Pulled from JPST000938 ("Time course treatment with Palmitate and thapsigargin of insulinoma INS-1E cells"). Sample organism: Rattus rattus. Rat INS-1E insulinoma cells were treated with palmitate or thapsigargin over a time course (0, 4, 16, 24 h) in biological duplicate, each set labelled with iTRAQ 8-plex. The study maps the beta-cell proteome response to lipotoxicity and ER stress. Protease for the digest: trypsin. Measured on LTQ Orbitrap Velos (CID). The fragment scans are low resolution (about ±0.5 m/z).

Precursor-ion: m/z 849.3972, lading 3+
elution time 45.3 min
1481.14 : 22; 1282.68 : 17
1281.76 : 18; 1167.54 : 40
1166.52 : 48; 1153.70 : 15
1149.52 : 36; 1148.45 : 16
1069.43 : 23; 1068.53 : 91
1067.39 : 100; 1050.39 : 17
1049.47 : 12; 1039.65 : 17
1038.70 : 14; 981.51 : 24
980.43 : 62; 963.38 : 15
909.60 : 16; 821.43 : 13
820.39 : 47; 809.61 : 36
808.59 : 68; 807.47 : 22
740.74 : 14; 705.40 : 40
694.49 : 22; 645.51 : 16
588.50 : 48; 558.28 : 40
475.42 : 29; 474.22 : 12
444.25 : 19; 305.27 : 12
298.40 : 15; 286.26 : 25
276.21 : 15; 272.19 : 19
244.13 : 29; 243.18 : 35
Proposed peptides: {"(itraq8)-GILGYTEDQVVSC(cam)DFNSNSH": "almost certain, 99%"}
Mods: an iTRAQ 8-plex tag on the N-terminus and carbamidomethylation on C13
Explained intensity: 71%
Bond coverage: 16 of 19
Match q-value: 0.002
Peptide ends: one end was not made by the enzyme
Order taken from the database: G1-I2, S17-N18, S19-H20
Marked peaks:
243.18  y2
444.25  y4
475.42  b2
558.28  y5
588.50  b3
645.51  b4
705.40  y6
740.74  b11^2
808.59  b5
809.61  b5+i
820.39  y7
821.43  y7+i
909.60  b6
963.38  y8-17
980.43  y8
981.51  y8+i
1038.70  b7
1049.47  y9-18
1050.39  y9-17
1067.39  y9
1149.52  y10-17
1153.70  b8
1166.52  y10
1167.54  y10+i
1281.76  b9
1282.68  b9+i